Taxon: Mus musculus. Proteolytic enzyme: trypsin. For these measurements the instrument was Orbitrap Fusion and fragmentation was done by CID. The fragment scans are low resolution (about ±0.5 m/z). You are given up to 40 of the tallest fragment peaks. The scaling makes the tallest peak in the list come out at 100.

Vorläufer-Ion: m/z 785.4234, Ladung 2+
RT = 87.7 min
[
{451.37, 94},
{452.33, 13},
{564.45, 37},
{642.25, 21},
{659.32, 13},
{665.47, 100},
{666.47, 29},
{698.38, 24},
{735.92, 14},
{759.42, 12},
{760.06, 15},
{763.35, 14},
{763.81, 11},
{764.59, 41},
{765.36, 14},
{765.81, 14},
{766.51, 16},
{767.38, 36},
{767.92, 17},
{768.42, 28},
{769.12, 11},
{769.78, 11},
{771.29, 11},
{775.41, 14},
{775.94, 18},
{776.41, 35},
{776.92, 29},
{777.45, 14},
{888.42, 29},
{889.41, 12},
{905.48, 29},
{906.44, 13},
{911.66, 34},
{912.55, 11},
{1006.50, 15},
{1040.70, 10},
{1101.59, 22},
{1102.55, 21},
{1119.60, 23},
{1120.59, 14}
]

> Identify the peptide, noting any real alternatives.
TNAENEFVTIK[+304.2054] (0.99)

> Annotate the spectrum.
451.37 -> y1 | 452.33 -> y1 M+1 | 564.45 -> y2 | 642.25 -> b6-NH3 | 659.32 -> b6 | 665.47 -> y3 | 666.47 -> y3 M+1 | 764.59 -> y4 | 776.41 -> parent-H2O 2+ | 888.42 -> b8-NH3 | 889.41 -> b8-NH3 M+1 | 905.48 -> b8 | 906.44 -> b8 M+1 | 911.66 -> y5 | 912.55 -> y5 M+1 | 1006.50 -> b9 | 1040.70 -> y6 | 1101.59 -> b10-H2O | 1119.60 -> b10 | 1120.59 -> b10 M+1

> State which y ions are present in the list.
y1, y2, y3, y4, y5 and y6.

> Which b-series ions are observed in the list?
b6, b8, b9 and b10.